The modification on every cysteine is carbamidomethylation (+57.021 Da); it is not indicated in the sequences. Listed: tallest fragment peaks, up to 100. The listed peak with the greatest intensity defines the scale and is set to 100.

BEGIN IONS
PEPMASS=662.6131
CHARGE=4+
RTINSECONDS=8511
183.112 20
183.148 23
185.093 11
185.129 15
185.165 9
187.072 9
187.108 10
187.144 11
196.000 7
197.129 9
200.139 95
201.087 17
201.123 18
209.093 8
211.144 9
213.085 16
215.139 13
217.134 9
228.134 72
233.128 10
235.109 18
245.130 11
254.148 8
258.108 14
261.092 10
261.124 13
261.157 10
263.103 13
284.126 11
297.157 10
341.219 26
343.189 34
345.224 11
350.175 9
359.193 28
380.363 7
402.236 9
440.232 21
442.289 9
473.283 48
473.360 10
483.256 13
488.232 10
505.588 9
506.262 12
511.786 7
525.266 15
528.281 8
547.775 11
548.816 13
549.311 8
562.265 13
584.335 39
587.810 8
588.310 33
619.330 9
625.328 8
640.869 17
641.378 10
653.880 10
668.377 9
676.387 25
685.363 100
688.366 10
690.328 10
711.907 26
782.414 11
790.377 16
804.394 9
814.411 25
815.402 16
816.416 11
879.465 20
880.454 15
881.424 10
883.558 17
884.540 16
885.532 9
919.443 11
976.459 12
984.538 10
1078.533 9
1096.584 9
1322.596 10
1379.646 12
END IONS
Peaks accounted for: 584.335 b(11) 2+, 359.193 y(3), 711.907 b(14) 2+, 676.387 b(13) 2+, 440.232 y(7) 2+, 879.465 y(7), 640.869 b(12) 2+, 548.816 b(10) 2+, 506.262 y(4), 782.414 y(6)
Sequences that fit:
  KLILSGFHEAALAAFGAAPYIFPDK [0.90]
Modifications: none
Molecular formula: C128H191N29O32
Calculated mass: 2646.4210 Da
Species: Cupriavidus metallidurans
Precursor neutral mass: 2646.423 Da
Residues the ladder does not order: K1-A10, F15-A18, Y20-I21, P23-K25

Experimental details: Taxonomy: Cupriavidus metallidurans CH34. Conditions of this sample: medium: Tris-buffered mineral salt medium with sodium gluconate. Proteolysis was carried out with trypsin. Peptides were fragmented with HCD and the spectra were recorded on Orbitrap Exploris 480.